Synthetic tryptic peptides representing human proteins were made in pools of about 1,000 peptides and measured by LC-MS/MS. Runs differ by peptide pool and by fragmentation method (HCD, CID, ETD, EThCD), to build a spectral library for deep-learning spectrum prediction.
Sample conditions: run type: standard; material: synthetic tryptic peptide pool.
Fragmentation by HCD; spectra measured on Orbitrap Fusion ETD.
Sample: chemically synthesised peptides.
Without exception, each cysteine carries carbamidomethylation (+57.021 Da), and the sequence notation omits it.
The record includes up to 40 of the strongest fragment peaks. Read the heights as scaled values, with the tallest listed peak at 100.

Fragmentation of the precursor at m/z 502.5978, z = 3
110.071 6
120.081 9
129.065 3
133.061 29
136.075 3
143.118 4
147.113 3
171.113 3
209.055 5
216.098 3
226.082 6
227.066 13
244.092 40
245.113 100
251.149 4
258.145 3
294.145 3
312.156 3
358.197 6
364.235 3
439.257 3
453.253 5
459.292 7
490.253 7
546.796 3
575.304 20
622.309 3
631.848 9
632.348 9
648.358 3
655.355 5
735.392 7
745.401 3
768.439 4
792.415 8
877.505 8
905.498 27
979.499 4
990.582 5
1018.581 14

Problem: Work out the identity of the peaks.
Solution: {"245.11": "y2+", "358.20": "y3+", "745.40": "y6+", "979.50": "y8+", "490.25": "y8++", "546.80": "y9++", "575.30": "y10++", "631.85": "y11++", "244.09": "b2+", "226.08": "b2-H2O+", "227.07": "b2-NH3+", "216.10": "a2+", "143.12": "LG-CO internal", "171.11": "LG internal", "251.15": "HL internal", "258.15": "GLS internal", "364.24": "LHL internal", "110.07": "immonium H", "120.08": "immonium F", "632.35": "y11++ iso1"}

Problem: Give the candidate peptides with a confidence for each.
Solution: DQLGLSFHLHLPE
Match confidence: very strong

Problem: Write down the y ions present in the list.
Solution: y2, y3, y6, y8, y9, y10 and y11.

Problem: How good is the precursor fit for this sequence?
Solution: Calculated m/z: 502.5964; error: +2.7 ppm.